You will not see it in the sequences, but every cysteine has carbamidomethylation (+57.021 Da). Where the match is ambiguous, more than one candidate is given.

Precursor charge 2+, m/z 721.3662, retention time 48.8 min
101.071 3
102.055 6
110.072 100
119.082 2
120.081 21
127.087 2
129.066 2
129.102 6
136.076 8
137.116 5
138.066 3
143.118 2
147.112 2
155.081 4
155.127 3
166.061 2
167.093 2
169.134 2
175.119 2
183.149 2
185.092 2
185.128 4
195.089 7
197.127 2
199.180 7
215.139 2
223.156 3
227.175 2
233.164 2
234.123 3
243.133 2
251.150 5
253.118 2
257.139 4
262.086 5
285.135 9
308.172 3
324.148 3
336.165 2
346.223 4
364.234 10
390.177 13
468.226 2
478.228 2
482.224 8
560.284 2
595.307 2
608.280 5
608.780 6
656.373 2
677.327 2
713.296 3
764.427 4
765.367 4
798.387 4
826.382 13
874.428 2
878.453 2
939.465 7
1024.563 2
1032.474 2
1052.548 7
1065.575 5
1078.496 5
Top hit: LLHGFNAEGIHFS (almost certain, 99%)
Theoretical neutral mass: 1440.7150 Da | Cleavages seen: 6 of 12 | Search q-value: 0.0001 | Organism: Homo sapiens | Precursor neutral mass: 1440.718 Da
Marked peaks:
110.072  Imm-H
120.081  Imm-F
390.177  y3
364.234  b3
285.135  internal HF
1052.548  b10
199.180  a2
195.089  internal HG
939.465  b9
102.055  Imm-E
608.780  y11^2 M+1
608.280  y11^2
251.150  internal LH
1078.496  y10
257.139  internal HF-CO
346.223  b3-H2O
308.172  internal LHG
223.156  internal LH-CO
253.118  y2
560.284  y5
336.165  y6-H2O^2
167.093  internal HG-CO
227.175  b2
595.307  b11^2

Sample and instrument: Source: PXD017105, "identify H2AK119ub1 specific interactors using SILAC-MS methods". Organism(s): Homo sapiens. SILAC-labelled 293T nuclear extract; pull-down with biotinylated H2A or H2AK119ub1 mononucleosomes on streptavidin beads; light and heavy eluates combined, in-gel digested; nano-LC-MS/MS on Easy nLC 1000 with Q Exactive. Sample details: strain: HEK293T; material: nuclear extract pull-down; extract: mononucleosome pull-down, in-gel digest; bait: H2AK119ub1 mononucleosome and unmodified H2A mononucleosome mixed. Enzyme: trypsin. Fragment spectra were generated by HCD and measured on Q Exactive.